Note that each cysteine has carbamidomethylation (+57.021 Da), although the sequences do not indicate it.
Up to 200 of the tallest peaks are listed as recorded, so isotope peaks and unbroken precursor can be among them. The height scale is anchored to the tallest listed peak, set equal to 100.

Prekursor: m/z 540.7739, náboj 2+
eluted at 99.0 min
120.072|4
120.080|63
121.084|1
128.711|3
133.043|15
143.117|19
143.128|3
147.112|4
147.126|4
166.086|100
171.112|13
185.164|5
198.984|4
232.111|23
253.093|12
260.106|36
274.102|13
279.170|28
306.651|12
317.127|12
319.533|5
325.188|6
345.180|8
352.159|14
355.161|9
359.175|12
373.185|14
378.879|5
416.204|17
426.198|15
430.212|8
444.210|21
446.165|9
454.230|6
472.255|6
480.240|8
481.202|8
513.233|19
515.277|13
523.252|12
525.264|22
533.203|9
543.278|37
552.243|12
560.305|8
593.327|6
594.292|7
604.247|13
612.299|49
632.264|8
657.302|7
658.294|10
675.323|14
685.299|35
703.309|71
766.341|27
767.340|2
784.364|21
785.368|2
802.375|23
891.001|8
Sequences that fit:
1. VASEGVCVIF	99%
Calculated mass: 1079.5321 Da
Precursor error: +1.0 ppm
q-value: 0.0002
From protein: Uncharacterized protein SAV1921 (SAV1921, Q99SW6)
Organism: Staphylococcus aureus
Observed mass: 1079.533 Da
Order not shown by the fragments: V1-A2, S3-G5
Matched peaks: 120.080 immonium F, 121.084 immonium F M+1, 133.043 immonium C(cam), 143.117 a(2), 166.086 y(1), 171.112 b(2), 232.111 int VC-CO, 260.106 int VC, 274.102 int SEG, 279.170 y(2), 317.127 int GVC, 359.175 int VCV, 426.198 b(5)-H2O, 444.210 b(5), 472.255 int VCVI, 525.264 b(6)-H2O, 543.278 b(6), 685.299 b(7)-H2O, 703.309 b(7), 784.364 b(8)-H2O, 785.368 b(8)-H2O M+1, 802.375 b(8)

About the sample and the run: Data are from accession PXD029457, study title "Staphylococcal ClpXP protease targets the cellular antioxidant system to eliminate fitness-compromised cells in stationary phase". The sample comes from Staphylococcus aureus. Peptides were produced with trypsin as the protease. The measurements were made on Orbitrap Fusion Lumos.